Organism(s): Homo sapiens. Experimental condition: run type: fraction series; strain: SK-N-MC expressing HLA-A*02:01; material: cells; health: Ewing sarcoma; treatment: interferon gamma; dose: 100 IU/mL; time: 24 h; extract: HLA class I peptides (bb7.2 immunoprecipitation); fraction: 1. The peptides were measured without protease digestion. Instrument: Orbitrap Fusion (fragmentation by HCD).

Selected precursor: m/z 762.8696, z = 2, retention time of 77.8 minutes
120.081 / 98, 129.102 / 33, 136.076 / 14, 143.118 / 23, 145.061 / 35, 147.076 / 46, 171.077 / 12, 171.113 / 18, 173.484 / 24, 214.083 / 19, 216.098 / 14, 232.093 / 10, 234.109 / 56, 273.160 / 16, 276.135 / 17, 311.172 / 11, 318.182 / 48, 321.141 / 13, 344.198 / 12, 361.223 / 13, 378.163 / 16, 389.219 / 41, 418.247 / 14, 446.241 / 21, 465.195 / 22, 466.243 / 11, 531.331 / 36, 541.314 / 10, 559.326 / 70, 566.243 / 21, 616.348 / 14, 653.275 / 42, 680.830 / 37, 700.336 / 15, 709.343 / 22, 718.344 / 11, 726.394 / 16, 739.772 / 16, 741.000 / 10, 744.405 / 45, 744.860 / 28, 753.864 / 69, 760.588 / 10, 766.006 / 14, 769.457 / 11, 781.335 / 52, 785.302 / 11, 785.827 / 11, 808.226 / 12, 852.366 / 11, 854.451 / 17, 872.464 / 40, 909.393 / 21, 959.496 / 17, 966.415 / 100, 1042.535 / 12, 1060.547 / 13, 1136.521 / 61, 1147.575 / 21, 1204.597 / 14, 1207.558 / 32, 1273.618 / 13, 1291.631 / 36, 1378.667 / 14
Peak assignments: 147.076 (y2+ +GA), 234.109 (y3+ +S), 321.141 (y4+ +S), 378.163 (y5+ +G), 465.195 (y6+ +S), 566.243 (y7+ +T), 653.275 (y8+ +S), 781.335 (y10+ +GA), 852.366 (y11+ +A), 909.393 (y12+ +G), 966.415 (y13+ +G), 1136.521 (y15+ +GL), 1207.558 (y16+ +A), 171.113 (b2+ +GL), 318.182 (b3+ +F), 389.219 (b4+ +A), 446.241 (b5+ +G), 559.326 (b6+ +L), 616.348 (b7+ +G), 744.405 (b9+ +GA), 872.464 (b11+ +GA), 959.496 (b12+ +S), 1060.547 (b13+ +T), 1147.575 (b14+ +S), 1204.597 (b15+ +G), 1291.631 (b16+ +S), 1378.667 (b17+ +S), 216.098 (y3-H2O+), 541.314 (b6-H2O+), 726.394 (b9-H2O+), 854.451 (b11-H2O+), 1042.535 (b13-H2O+), 1273.618 (b16-H2O+), 143.118 (a2+), 361.223 (a4+), 418.247 (a5+), 531.331 (a6+), 753.864 (precursor-H2O++), 145.061 (int SG), 214.083 (int SGS-H2O), 232.093 (int SGS), 276.135 (int FAG), 120.081 (imm. F)
Peptide: GLFAGLGGAGASTSGSSGA 99%
Mods: none
Molecular formula: C63H101N19O25
Calculated mass: 1523.7216 Da
Error: +2.0 ppm
Matched intensity: 79%
Backbone bonds with an ion: 15 of 18
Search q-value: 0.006
Protein: Melanoma-associated antigen D2 (MAGED2, Q9UNF1)
Residues: 582-600
Organism: Homo sapiens
Order not fixed by the main ion series: G1-L2, G10-A11, G18-A19